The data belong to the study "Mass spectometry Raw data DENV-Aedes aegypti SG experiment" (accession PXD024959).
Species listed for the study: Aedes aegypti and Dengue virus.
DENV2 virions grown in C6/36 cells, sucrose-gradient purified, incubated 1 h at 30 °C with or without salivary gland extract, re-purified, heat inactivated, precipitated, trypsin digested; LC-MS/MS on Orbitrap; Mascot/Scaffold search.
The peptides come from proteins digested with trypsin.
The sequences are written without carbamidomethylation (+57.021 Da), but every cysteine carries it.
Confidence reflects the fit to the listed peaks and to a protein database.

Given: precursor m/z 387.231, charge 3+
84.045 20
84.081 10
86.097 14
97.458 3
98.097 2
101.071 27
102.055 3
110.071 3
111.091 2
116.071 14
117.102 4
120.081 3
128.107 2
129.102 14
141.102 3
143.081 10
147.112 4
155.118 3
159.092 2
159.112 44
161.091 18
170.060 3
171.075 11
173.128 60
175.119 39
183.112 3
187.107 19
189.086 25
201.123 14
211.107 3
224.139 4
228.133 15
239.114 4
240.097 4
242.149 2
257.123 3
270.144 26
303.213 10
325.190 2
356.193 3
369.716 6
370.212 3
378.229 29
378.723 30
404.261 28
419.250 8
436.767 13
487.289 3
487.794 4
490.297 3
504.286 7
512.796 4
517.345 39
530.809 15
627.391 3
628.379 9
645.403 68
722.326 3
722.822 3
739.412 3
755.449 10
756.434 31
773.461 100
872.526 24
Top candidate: VSTVQQLTKR
Confidence: very strong
Alternative assignments: none
Formula: C49H90N16O16
Theoretical neutral mass: 1158.6721 Da
Bond coverage: 9 of 9
Peak identities: 773.461 y6 | 645.403 y5 | 173.128 internal TV-CO | 159.112 a2 | 517.345 y4 | 175.119 y1 | 378.723 y6-NH3²⁺ | 378.229 y6-H2O²⁺ | 404.261 y3 | 101.071 imm Q | 270.144 b3-H2O | 189.086 internal ST | 872.526 y7 | 84.045 imm Q-NH3 | 187.107 b2 | 161.091 internal ST-CO | 228.133 internal VQ | 530.809 y9²⁺ | 201.123 internal TV | 86.097 imm L/I | 436.767 y7²⁺ | 171.075 internal ST-H2O | 303.213 y2 | 84.081 imm K-NH3 | 755.449 y6-H2O | 628.379 y5-NH3 | 487.794 y8²⁺ 13C | 356.193 internal VQQ | 487.289 y8²⁺ | 257.123 internal QQ | 627.391 y5-H2O | 183.112 internal TV-H2O | 242.149 internal QL